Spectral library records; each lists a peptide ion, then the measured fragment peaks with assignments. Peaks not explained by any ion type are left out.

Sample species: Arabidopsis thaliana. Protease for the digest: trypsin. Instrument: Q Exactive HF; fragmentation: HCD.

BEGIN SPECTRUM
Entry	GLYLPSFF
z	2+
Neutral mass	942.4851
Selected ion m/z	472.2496
m/z	intensity	Annotation
143.118	0.68	a2
157.098	0.10	internal-PS-CO
166.086	1.00	y1
167.080	0.22	internal-PS-H2O
171.113	0.23	b2
183.149	0.02	internal-LP-CO
185.092	0.26	internal-PS
207.113	0.18	internal-SF-CO
211.143	0.04	internal-LP
235.108	0.16	internal-SF
249.160	0.14	internal-LY-CO
277.155	0.11	internal-LY
280.166	0.04	internal-LPS-H2O
298.177	0.05	internal-LPS
313.155	0.37	y2
314.151	0.33	internal-PSF-H2O
332.160	0.16	internal-PSF
334.176	0.68	b3
400.186	0.04	y3
419.266	0.04	a4
447.258	0.09	b4
497.239	0.40	y4
END SPECTRUM
ID confidence: firm